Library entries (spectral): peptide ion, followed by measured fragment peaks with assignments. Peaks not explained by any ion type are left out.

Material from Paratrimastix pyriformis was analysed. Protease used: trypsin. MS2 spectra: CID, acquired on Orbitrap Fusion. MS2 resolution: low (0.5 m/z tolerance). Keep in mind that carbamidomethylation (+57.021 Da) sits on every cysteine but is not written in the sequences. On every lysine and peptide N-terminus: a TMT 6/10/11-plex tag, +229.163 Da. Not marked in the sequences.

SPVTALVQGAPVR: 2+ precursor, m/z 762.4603
289.2 / 94 = a1
317.3 / 280 = b1
354.3 / 91 = y3-NH3
499.3 / 95 = y5
513.2 / 69 = b3
614.4 / 74 = b4
627.5 / 85 = y6
685.2 / 198 = b5
726.3 / 108 = y7
753.7 / 999 = prec-H2O++
798.5 / 140 = b6
839.6 / 122 = y8
897.7 / 126 = b7
910.5 / 130 = y9
1011.6 / 148 = y10
1153.7 / 182 = b10
1207.8 / 951 = y12
Posterior probability: 99%

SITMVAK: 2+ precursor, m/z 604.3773
289.3 / 130 = a1
317.2 / 541 = b1
376.3 / 480 = y1
402.3 / 191 = a2
412.3 / 118 = b2-H2O
430.3 / 511 = b2
447.3 / 814 = y2
448.2 / 42 = y2 iso1
513.3 / 54 = b3-H2O
531.3 / 486 = b3
546.3 / 548 = y3
595.4 / 822 = prec-H2O++
634.3 / 82 = a4
644.3 / 114 = b4-H2O
662.3 / 514 = b4
677.3 / 495 = y4
761.4 / 649 = b5
762.5 / 42 = b5 iso1
778.4 / 999 = y5
832.5 / 410 = b6
891.6 / 411 = y6
Posterior probability: 99%

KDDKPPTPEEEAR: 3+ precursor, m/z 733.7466
246.2 / 118 = y2
375.2 / 38 = y3
409.4 / 177 = b3++
504.2 / 75 = y4
505.3 / 22 = y4 iso1
588.0 / 302 = b4++
692.2 / 999 = y10++
749.7 / 196 = y11++
817.5 / 421 = b3
818.5 / 203 = b3 iso1
848.9 / 165 = b9++
913.3 / 100 = b10++
928.4 / 66 = y8
929.5 / 45 = y8 iso1
978.0 / 565 = b11++
1013.2 / 109 = b12++
1025.5 / 141 = y9
1174.8 / 34 = b4
1382.8 / 32 = y10
Posterior probability: 99%

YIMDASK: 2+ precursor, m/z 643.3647
365.2 / 109 = a1
376.3 / 113 = y1
393.3 / 351 = b1
463.3 / 104 = y2
478.4 / 61 = a2
506.3 / 303 = b2
507.3 / 16 = b2 iso1
534.3 / 970 = y3
535.5 / 66 = y3 iso1
609.4 / 30 = a3
631.3 / 35 = y4-H2O
634.5 / 194 = prec-H2O++
637.4 / 102 = b3
649.4 / 61 = y4
752.4 / 999 = b4
780.5 / 399 = y5
823.5 / 98 = b5
893.5 / 410 = y6
910.5 / 58 = b6
Posterior probability: 99%

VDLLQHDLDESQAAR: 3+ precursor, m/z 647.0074
444.3 / 320 = b2
468.3 / 257 = b6++
525.9 / 999 = b7++
532.4 / 218 = y5
557.3 / 320 = b3
571.4 / 619 = y10++
582.3 / 320 = b8++
635.1 / 175 = y11++
639.8 / 370 = b9++
661.2 / 310 = y6
670.4 / 297 = b4
671.5 / 75 = b4 iso1
704.4 / 285 = b10++
770.5 / 74 = a5
776.2 / 426 = y7
777.3 / 76 = y7 iso1
798.6 / 836 = b5
847.5 / 98 = b13++
882.8 / 65 = b14++
889.4 / 420 = y8
890.4 / 114 = y8 iso1
1004.5 / 486 = y9
1005.7 / 92 = y9 iso1
Posterior probability: 99%